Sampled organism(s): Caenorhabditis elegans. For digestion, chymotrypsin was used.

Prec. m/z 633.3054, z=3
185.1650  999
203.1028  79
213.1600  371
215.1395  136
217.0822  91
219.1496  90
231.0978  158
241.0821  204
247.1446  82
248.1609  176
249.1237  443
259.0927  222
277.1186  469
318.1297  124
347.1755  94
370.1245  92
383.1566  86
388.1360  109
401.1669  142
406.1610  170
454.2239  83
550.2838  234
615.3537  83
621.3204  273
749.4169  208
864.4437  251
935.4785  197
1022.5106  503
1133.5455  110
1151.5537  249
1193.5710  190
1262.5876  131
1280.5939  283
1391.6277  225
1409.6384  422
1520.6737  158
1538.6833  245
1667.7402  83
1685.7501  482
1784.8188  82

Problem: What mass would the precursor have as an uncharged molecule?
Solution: M = (m/z − 1.00728) × 3 = 1896.894 Da.

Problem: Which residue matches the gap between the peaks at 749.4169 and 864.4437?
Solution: gap=115.0268; residue=aspartate (D); residue mass=115.0269

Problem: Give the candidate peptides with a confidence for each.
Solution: IVFEEEESADKASSQTK
ID confidence: firm, 99%

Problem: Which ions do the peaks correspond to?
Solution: 248.1609 -> y2 +TK; 550.2838 -> y5 +SSQ; 621.3204 -> y6 +A; 749.4169 -> y7 +K; 864.4437 -> y8 +D; 935.4785 -> y9 +A; 1022.5106 -> y10 +S; 1151.5537 -> y11 +E; 1280.5939 -> y12 +E; 1409.6384 -> y13 +E; 1538.6833 -> y14 +E; 1685.7501 -> y15 +F; 1784.8188 -> y16 +V; 213.1600 -> b2 +IV; 1133.5455 -> y11-H2O; 1262.5876 -> y12-H2O; 1391.6277 -> y13-H2O; 1520.6737 -> y14-H2O; 1667.7402 -> y15-H2O; 185.1650 -> a2; 217.0822 -> ES internal; 219.1496 -> VF-CO internal; 231.0978 -> EE-CO internal; 241.0821 -> EE-H2O internal; 247.1446 -> VF internal; 249.1237 -> FE-CO internal; 259.0927 -> EE internal; 277.1186 -> FE internal; 370.1245 -> EEE-H2O internal; 388.1360 -> EEE internal; 406.1610 -> FEE internal

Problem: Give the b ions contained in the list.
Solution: b2.